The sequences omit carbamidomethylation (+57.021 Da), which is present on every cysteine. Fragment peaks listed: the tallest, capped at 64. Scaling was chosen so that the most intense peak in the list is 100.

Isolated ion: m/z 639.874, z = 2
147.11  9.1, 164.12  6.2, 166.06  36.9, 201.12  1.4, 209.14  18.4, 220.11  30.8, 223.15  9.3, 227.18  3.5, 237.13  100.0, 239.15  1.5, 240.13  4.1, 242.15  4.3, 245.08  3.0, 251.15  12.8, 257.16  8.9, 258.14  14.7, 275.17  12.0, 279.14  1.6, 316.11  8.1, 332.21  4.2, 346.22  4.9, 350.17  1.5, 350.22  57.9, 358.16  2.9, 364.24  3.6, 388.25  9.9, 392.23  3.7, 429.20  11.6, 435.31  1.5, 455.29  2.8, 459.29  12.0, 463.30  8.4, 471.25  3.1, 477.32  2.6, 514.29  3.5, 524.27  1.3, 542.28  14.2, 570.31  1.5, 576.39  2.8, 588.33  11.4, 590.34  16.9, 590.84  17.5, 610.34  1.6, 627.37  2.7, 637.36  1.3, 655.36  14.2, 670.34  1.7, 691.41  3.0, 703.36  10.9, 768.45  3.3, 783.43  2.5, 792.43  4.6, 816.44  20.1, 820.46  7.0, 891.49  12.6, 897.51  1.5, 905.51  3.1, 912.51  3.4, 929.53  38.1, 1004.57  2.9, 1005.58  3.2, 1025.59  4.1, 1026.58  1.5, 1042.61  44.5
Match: VHLLLDEALQK
Confidence: 99%
Chemical formula: C58H99N15O17; Calculated monoisotopic mass: 1277.7343 Da; Intensity explained: 77%; Bonds covered: 10 of 10; Protein match: Acyl-coenzyme A dehydrogenase (B9G79_08260, A0A1Z3N7Y6); Residues: 769-779; Observed mass: 1277.733 Da
Fragment matches: y1 at 147.11, a2 at 209.14, internal HL-CO at 223.15, internal LL at 227.18, b2 at 237.13, internal LQ at 242.15, internal DE at 245.08, internal HL at 251.15, y2-H2O at 257.16, y2-NH3 at 258.14, y2 at 275.17, internal DEA at 316.11, b3-H2O at 332.21, b3 at 350.22, internal LDE at 358.16, internal HLL at 364.24, y3 at 388.25, internal LDEA at 429.20, a4 at 435.31, internal LLLD at 455.29, y4 at 459.29, b4 at 463.30, internal LLDE at 471.25, internal HLLL at 477.32, b5 at 576.39, y5 at 588.33, y10 2+ at 590.34, y10 2+ 13C at 590.84, b6 at 691.41, y6 at 703.36, y7 at 816.44, b7 at 820.46, b8 at 891.49, y8 at 929.53, b9 at 1004.57, b9 13C at 1005.58, y9-NH3 at 1025.59, y9 at 1042.61

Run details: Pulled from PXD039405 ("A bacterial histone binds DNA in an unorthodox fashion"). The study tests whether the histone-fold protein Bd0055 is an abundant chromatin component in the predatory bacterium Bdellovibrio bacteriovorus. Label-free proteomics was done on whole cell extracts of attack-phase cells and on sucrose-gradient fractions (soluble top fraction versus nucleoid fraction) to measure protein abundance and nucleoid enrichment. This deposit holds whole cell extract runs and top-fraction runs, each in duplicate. The proteins underwent trypsin digestion. Ions fragmented via HCD.